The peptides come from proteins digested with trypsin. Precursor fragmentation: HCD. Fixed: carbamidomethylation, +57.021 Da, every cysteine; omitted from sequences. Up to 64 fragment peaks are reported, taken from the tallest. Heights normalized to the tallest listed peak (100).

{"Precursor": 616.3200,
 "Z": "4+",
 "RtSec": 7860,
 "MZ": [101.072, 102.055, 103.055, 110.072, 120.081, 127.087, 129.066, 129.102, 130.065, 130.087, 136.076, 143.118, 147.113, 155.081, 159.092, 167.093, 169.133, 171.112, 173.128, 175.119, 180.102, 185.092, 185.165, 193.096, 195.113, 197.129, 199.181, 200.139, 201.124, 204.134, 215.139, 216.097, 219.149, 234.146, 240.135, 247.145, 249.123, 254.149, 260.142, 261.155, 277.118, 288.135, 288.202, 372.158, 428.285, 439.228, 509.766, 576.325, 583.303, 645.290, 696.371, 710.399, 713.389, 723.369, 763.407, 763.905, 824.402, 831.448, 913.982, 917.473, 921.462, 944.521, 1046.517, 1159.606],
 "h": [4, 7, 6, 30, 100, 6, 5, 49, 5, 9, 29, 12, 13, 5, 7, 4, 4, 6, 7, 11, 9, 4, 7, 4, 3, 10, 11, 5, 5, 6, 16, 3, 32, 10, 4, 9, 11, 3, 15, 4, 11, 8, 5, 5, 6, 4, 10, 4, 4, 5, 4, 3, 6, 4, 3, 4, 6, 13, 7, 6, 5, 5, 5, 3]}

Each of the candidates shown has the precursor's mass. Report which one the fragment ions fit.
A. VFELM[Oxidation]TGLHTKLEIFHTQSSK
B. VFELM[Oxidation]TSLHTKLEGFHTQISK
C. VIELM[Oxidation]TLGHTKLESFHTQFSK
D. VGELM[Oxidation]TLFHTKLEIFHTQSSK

Answer: B

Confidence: 90%
Peaks accounted for: Imm-F (120.081), y1-H2O+ (129.102), a2+ (219.149), Imm-H (110.072), y1+ (147.113), y2+ (234.146), y1-NH3+ (130.087), b2+ (247.145), y16++ (913.982), Imm-E (102.055), y8+ (917.473), b7+ (824.402), y6+ (713.389), y9+ (1046.517), TSLH internal (439.228), y5+ (576.325), y13++ isotope (763.905), Imm-Q (101.072), y18+++ (696.371), y10+ (1159.606), y13++ (763.407)